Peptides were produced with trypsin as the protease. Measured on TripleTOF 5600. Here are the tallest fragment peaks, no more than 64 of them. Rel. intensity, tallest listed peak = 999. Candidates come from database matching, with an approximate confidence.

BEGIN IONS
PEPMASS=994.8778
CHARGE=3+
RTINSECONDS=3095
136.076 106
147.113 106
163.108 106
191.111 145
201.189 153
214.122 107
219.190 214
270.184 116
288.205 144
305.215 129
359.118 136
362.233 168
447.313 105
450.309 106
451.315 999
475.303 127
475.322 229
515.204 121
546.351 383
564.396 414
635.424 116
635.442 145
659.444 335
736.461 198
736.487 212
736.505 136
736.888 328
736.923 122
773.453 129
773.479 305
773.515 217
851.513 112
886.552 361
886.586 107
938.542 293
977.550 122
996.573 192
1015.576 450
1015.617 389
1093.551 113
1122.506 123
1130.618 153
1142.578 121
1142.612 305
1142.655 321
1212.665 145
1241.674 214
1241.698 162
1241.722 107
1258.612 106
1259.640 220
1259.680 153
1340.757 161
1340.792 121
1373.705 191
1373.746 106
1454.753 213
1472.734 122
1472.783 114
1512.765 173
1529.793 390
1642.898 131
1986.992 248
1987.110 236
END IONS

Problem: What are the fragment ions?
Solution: 451.315 -> y1+ +K[+304.2054], 564.396 -> y2+ +I, 635.442 -> y3+ +A, 736.487 -> y4+ +T, 851.513 -> y5+ +D, 938.542 -> y6+ +S, 1142.655 -> y8+ +FG, 1241.698 -> y9+ +V, 1340.757 -> y10+ +V, 362.233 -> b1+ +[+304.2054]-G, 475.322 -> b2+ +I, 546.351 -> b3+ +A, 659.444 -> b4+ +L, 773.479 -> b5+ +N, 886.552 -> b6+ +L, 1015.617 -> b7+ +E, 1130.618 -> b8+ +N[+0.9840], 1259.680 -> b9+ +E, 1373.705 -> b10+ +N, 1472.783 -> b11+ +V, 1529.793 -> b12+ +G, 1642.898 -> b13+ +I, 977.550 -> y7-H2O+, 1241.674 -> b9-H2O+, 1454.753 -> b11-H2O+, 1512.765 -> b12-NH3+, 359.118 -> internal-N[+0.9840]EN

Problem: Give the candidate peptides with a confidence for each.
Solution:
* [+304.2054]-GIALNLEN[+0.9840]ENVGIVVFGSDTAIK[+304.2054] (very high, 98%)